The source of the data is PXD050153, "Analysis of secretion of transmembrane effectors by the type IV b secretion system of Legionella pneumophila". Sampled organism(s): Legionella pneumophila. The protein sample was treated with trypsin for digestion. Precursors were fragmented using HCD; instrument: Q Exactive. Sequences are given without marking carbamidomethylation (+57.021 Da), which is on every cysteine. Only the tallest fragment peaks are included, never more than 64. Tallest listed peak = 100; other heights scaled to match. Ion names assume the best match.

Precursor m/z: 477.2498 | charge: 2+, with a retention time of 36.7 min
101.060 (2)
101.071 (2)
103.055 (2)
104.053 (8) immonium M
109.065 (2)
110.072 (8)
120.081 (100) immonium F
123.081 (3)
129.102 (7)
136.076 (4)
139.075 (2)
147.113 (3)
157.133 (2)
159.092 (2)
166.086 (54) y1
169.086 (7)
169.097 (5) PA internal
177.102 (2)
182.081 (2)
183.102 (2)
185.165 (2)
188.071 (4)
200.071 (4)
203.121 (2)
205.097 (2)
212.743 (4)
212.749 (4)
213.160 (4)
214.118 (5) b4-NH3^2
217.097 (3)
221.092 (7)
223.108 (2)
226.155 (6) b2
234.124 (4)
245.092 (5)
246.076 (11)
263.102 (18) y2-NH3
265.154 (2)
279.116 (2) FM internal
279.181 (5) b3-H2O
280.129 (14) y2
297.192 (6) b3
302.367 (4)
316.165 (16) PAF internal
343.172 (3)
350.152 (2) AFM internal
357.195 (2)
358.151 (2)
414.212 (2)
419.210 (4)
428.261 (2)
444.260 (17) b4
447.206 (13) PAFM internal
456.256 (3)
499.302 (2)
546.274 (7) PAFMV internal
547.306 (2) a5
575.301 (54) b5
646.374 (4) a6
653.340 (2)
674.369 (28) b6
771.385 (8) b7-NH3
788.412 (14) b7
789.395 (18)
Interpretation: KPAFMVNF (confidence 99%)
PTMs: none; Precursor error: +1.0 ppm; Explained intensity: 71%; Backbone bonds with an ion: 6 of 7; Order not shown by the fragments: K1-P2